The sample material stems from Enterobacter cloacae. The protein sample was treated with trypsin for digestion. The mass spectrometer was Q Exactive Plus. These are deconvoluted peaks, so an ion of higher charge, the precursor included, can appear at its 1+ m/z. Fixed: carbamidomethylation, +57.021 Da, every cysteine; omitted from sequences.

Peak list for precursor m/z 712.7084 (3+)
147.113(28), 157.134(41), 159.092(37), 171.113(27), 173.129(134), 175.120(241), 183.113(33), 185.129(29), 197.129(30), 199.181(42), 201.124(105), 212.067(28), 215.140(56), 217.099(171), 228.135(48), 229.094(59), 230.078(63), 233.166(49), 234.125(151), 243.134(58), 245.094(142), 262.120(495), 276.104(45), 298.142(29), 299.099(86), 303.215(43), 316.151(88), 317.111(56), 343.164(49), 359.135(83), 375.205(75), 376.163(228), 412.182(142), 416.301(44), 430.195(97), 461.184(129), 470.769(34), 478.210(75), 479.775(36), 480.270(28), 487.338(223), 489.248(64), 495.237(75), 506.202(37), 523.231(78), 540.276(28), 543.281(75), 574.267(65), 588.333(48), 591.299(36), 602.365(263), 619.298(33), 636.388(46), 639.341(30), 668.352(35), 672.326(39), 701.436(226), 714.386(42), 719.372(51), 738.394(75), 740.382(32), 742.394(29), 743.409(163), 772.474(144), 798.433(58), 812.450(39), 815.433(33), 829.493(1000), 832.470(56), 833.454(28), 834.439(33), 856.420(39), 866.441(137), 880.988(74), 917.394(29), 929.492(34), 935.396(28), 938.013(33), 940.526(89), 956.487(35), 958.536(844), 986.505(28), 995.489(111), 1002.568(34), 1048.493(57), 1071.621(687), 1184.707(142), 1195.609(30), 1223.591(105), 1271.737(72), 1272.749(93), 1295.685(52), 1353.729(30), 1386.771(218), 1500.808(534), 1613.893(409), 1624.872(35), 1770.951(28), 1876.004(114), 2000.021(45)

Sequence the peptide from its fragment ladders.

The precursor appears at m/z 712.7084 with charge 3+; its neutral mass is 2135.103 Da.

y ions, from the C-terminus, starting at water plus a proton (19.018):
y1 175.120: +156.102 = R
y2 303.215: +128.095 = K
y3 416.301: +113.086 = L/I
y4 487.338: +71.037 = A
y5 602.365: +115.027 = D
y6 701.436: +99.071 = V
y7 772.474: +71.038 = A
y8 829.493: +57.019 = G
y9 958.536: +129.043 = E
y10 1071.621: +113.085 = L/I
y11 1184.707: +113.086 = L/I
y12 1271.737: +87.030 = S
y13 1386.771: +115.034 = D
y14 1500.808: +114.037 = N
y15 1613.893: +113.085 = L/I
Gap between the last y ion and the whole peptide (MH+): 522.22 = a gap, left open

b-ion series, N-terminus onward, starting at 1.007 (a proton):
b2 262.120: +261.113 = a gap (could be F + N, in either order)
b3 376.163: +114.043 = N
b4 523.231: +147.068 = F

Partial sequence: [gap 261.113]NFLNDSLLEGAVDALKR. L stands for leucine or isoleucine, which have the same mass.

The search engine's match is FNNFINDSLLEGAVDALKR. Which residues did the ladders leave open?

FN accounts for the 261.113 gap (calc. 261.111).
The peptide's calculated mass is 2135.101 Da.

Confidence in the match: near certain, 99%
Annotated peaks:
ion	m/z
y1 +R	175.120
y2 +K	303.215
y3 +L	416.301
y4 +A	487.338
y5 +D	602.365
y6 +V	701.436
y7 +A	772.474
y8 +G	829.493
y9 +E	958.536
y9^2+	479.775
y10 +L	1071.621
y11 +L	1184.707
y12 +S	1271.737
y13 +D	1386.771
y14 +N	1500.808
y15 +I	1613.893
y16^2+ +F	880.988
y17^2+ +N	938.013
b2 +FN	262.120
b3 +N	376.163
b4 +F	523.231
y9-18	940.526
y9-18^2+	470.769
y14-17^2+	742.394
y17-17^2+	929.492
b2-17	245.094
b3-17	359.135
b4-17	506.202
b8-17	935.396
a2	234.125
a4	495.237
int. AL-28	157.134
int. AV	171.113
int. SL-28	173.129
int. SL-18	183.113
int. AL	185.129
int. SL	201.124
int. LE-28	215.140
int. IN	228.135
int. NN	229.094
int. ND	230.078
int. LE	243.134
int. DSL-18	298.142
int. NDS-18	299.099
int. DSL	316.151
int. NDS	317.111
int. IND	343.164
int. NFI	375.205
int. INDS	430.195
int. NNFI	489.248
y12 iso1	1272.749